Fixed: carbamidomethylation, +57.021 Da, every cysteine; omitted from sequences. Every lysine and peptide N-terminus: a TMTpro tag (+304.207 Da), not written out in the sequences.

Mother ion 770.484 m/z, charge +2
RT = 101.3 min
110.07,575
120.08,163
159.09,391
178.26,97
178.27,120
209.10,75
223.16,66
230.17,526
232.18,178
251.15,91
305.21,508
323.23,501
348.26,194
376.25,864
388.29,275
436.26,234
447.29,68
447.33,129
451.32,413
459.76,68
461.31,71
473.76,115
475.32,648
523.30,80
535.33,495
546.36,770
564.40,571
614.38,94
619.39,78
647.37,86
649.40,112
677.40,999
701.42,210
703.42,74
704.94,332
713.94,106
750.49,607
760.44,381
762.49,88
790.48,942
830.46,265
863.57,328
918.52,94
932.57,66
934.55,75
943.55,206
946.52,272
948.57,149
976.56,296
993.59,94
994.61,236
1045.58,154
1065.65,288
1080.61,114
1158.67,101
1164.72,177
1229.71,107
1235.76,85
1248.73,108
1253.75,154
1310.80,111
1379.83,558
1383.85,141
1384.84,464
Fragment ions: 564.40 [y2 +KL], 750.49 [y3 +W], 863.57 [y4 +L], 994.61 [y5 +M], 1065.65 [y6 +A], 1164.72 [y7 +V], 376.25 [b1 +A], 475.32 [b2 +V], 546.36 [b3 +A], 677.40 [b4 +M], 790.48 [b5 +L], 976.56 [b6 +W], 704.94 [b7^2 +K], 348.26 [a1], 447.33 [a2], 649.40 [a4], 762.49 [a5], 948.57 [a6], 619.39 [internal WK], 159.09 [imm W], 305.21 [whole tag]
Sequence: AVAMLWKL
Probability: 99%
Theoretical neutral mass: 1538.9504 Da
Bonds covered: 7 of 7
Source protein: Succinate dehydrogenase [ubiquinone] cytochrome b small subunit, mitochondrial (Sdhd, Q9CXV1)
Protein positions: 152-159
Organism: Mus musculus

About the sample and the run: The sample was prepared from Mus musculus. Sample conditions: material: heart. The protease here was trypsin. Recorded with HCD fragmentation (instrument: Orbitrap Fusion Lumos).